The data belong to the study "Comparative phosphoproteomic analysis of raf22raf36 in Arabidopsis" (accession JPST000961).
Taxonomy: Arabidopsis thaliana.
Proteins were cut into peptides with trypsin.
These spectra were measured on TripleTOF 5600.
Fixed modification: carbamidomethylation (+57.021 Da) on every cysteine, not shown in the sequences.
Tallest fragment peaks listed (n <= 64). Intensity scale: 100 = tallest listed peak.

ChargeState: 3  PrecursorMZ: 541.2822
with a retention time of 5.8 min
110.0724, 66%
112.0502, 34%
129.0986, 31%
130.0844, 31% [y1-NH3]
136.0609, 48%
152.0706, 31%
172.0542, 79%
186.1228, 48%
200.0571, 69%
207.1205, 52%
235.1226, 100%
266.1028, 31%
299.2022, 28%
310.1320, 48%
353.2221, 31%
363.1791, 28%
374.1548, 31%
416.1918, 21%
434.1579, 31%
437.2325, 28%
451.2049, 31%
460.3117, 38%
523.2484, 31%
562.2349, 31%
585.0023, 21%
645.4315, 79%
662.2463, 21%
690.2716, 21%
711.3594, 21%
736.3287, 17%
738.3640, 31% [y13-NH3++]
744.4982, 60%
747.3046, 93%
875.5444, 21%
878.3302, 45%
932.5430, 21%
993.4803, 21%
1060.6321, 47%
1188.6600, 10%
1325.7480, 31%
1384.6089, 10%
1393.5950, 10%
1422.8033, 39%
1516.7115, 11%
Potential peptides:
1. EEIVYLQETLGEAK	0.60
2. SNTLNQNM[Oxidation]VLSTRK	0.10
3. another sequence or form	0.30
The fragments do not clearly separate these candidates.